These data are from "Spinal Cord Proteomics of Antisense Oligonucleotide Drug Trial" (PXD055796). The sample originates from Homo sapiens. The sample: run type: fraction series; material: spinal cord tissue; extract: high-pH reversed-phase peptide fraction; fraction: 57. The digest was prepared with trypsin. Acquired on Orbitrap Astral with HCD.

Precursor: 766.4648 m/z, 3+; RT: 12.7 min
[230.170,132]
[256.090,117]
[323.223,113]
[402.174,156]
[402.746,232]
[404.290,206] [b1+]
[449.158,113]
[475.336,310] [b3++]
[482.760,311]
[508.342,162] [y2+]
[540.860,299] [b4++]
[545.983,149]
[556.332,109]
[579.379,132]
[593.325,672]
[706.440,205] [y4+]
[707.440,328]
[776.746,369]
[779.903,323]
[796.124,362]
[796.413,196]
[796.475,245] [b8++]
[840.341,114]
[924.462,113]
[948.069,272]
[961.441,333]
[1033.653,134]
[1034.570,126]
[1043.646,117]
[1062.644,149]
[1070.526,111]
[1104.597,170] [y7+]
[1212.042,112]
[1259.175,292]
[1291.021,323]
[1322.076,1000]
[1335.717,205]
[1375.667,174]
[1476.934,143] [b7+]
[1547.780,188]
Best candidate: (+304.21)-VK(+304.21)IMLPWDPTGK(+304.21)
How sure: 99%
Modified residues: a TMTpro tag on the N-terminus, a TMTpro tag on K2 and a TMTpro tag on K12
Theoretical neutral mass: 2296.3799 Da
Intensity explained: 19%
Backbone bonds with an ion: 7 of 11
Protein match: Small ribosomal subunit protein uS3 (RPS3, P23396)
Observed mass: 2296.373 Da
Stretches of unproven order: K2-I3, P6-W7, P9-T10, G11-K12